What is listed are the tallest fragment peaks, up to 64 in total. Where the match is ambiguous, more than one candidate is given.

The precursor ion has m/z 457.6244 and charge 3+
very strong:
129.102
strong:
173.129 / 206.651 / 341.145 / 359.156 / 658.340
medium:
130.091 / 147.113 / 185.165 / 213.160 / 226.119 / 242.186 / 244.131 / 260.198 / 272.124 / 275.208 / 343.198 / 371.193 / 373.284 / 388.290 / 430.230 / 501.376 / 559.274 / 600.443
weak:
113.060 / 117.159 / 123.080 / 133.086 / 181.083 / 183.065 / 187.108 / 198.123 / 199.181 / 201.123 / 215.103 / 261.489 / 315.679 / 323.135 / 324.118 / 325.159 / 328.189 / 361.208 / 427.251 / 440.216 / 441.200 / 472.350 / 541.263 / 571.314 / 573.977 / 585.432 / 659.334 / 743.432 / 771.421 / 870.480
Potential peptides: {"SLDKDVLVILKK": 0.99}
PTMs: none; Calculated mass: 1369.8545 Da; Mass error: -2.2 ppm; Cleavages seen: 8 of 11; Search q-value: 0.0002; Protein: Putative snRNP Sm-like protein (PF1542, Q8U0P4); Residues: 12-23; Species: Pyrococcus furiosus; Residues the ladder does not order: S1-L2, D3-D5
Labelled peaks:
129.10  y1-H2O
147.11  y1
173.13  a2
201.12  b2
275.21  y2
328.19  int(DVL)
343.20  int(KDV)
359.16  int(DKD)
388.29  y3
501.38  y4
541.26  b5-H2O
559.27  b5
600.44  y5
658.34  b6
743.43  a7
771.42  b7
870.48  b8

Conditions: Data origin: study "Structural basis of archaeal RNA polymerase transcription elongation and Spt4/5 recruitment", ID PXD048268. Species of origin: Pyrococcus furiosus. The sample: strain: HisOnly; material: His-tag affinity eluate from cell lysate; genotype: plasmid expressing 6xHis-tag only; treatment: pulldown bait: His-tag only (control); time: 12 hours growth; medium: half-strength SME with yeast extract, peptone, pyruvate; setting: 95 °C, anaerobic. Protein digestion was performed with trypsin. The mass spectrometer was Q Exactive HF.